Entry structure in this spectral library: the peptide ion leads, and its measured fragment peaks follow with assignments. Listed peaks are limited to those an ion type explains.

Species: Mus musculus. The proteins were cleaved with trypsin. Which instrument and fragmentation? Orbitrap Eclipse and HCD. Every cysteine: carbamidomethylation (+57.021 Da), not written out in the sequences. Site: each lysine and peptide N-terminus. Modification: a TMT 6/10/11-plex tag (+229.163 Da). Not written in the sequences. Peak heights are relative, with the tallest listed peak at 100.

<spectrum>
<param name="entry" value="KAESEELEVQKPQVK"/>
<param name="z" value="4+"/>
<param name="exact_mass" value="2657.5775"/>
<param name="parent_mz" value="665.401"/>
<data>
<p mz="230.170" intensity="100.0" assignment="intact tag"/>
<p mz="294.218" intensity="3.8" assignment="b1++"/>
<p mz="325.187" intensity="3.5" assignment="PQV internal"/>
<p mz="329.736" intensity="2.8" assignment="b2++"/>
<p mz="376.276" intensity="27.6" assignment="y1"/>
<p mz="394.258" intensity="8.6" assignment="b3++"/>
<p mz="437.774" intensity="4.0" assignment="b4++"/>
<p mz="475.344" intensity="16.3" assignment="y2"/>
<p mz="502.295" intensity="14.9" assignment="b5++"/>
<p mz="566.816" intensity="27.5" assignment="b6++"/>
<p mz="585.391" intensity="2.8" assignment="y3-H2O"/>
<p mz="586.376" intensity="3.1" assignment="y3-NH3"/>
<p mz="587.428" intensity="6.7" assignment="b1"/>
<p mz="603.402" intensity="5.2" assignment="y3"/>
<p mz="623.358" intensity="11.1" assignment="b7++"/>
<p mz="623.860" intensity="12.4" assignment="b7++ 13C"/>
<p mz="687.879" intensity="13.7" assignment="b8++"/>
<p mz="688.381" intensity="19.8" assignment="b8++ 13C"/>
<p mz="700.455" intensity="40.8" assignment="y4"/>
<p mz="787.507" intensity="4.1" assignment="b3"/>
<p mz="975.586" intensity="2.9" assignment="a5"/>
<p mz="1003.581" intensity="5.1" assignment="b5"/>
<p mz="1104.628" intensity="3.0" assignment="a6"/>
<p mz="1132.623" intensity="8.6" assignment="b6"/>
<p mz="1245.706" intensity="2.9" assignment="b7"/>
<p mz="1246.708" intensity="3.5" assignment="b7 13C"/>
<p mz="1374.747" intensity="6.4" assignment="b8"/>
<p mz="1375.751" intensity="8.3" assignment="b8 13C"/>
</data>
</spectrum>
Reliability: 0.99

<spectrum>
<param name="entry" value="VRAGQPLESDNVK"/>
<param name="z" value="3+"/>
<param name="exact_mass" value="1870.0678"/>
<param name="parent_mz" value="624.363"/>
<data>
<p mz="230.170" intensity="100.0" assignment="intact tag"/>
<p mz="243.173" intensity="4.5" assignment="b2++"/>
<p mz="301.244" intensity="12.0" assignment="a1"/>
<p mz="307.203" intensity="4.0" assignment="b4++"/>
<p mz="329.238" intensity="10.4" assignment="b1"/>
<p mz="371.232" intensity="13.3" assignment="b5++"/>
<p mz="376.276" intensity="60.3" assignment="y1"/>
<p mz="419.758" intensity="16.1" assignment="b6++"/>
<p mz="468.313" intensity="9.0" assignment="b2-NH3"/>
<p mz="475.344" intensity="8.2" assignment="y2"/>
<p mz="476.302" intensity="4.5" assignment="b7++"/>
<p mz="539.350" intensity="8.5" assignment="b3-NH3"/>
<p mz="540.822" intensity="5.3" assignment="b8++"/>
<p mz="541.322" intensity="5.5" assignment="b8++ 13C"/>
<p mz="589.387" intensity="10.6" assignment="y3"/>
<p mz="596.372" intensity="15.0" assignment="b4-NH3"/>
<p mz="613.398" intensity="12.5" assignment="b4"/>
<p mz="641.851" intensity="5.8" assignment="b10++"/>
<p mz="642.353" intensity="7.4" assignment="b10++ 13C"/>
<p mz="704.414" intensity="4.0" assignment="y4"/>
<p mz="713.461" intensity="11.7" assignment="a5"/>
<p mz="724.430" intensity="26.7" assignment="b5-NH3"/>
<p mz="741.456" intensity="12.8" assignment="b5"/>
<p mz="791.445" intensity="6.2" assignment="y5"/>
<p mz="920.488" intensity="3.9" assignment="y6"/>
<p mz="1282.692" intensity="3.9" assignment="b10"/>
</data>
</spectrum>
Reliability: 0.99